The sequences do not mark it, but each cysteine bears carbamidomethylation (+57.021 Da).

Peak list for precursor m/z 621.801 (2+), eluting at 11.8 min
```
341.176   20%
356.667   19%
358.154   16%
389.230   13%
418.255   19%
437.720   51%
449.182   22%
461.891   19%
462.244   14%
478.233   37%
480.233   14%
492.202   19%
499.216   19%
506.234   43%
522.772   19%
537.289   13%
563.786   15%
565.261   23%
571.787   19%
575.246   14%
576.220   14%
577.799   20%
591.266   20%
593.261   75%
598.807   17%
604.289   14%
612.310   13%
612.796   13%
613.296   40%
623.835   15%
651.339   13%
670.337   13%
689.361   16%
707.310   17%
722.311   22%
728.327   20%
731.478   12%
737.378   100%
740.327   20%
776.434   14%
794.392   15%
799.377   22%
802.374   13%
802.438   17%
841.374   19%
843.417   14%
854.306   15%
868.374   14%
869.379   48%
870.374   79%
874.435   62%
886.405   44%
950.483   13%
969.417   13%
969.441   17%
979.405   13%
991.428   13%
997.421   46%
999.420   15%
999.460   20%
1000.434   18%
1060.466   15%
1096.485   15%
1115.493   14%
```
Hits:
1. [Glu->pyro-Glu]-ESGLHSFEQVK (prob. 65%)
Interpreted peaks: y6 = 737.38 | b6 = 593.26 | y7 = 874.44 | y7 2+ = 437.72 | b8 = 869.38 | b9 = 997.42 | b5 = 506.23 | precursor-NH3 2+ = 613.30 | a5 = 478.23 | b7-H2O = 722.31 | b7 = 740.33 | a8 = 841.37 | b9 2+ = 499.22 | internal SFEQ = 492.20 | y9 2+ = 522.77 | b10 = 1096.49 | b6-H2O = 575.25 | b9-H2O = 979.41 | precursor-H2O 2+ = 612.80

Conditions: The study asks how antifreeze protein III (AFP III) protects cynomolgus macaque sperm during cryopreservation. Sperm proteomes of three groups were compared: fresh sperm, sperm frozen-thawed without AFP III, and sperm frozen-thawed with 0.1 µg/ml AFP III. Experimental condition: organism: Macaca fascicularis; material: sperm. Proteolytic enzyme: trypsin. The experiment used timsTOF Pro as its mass spectrometer.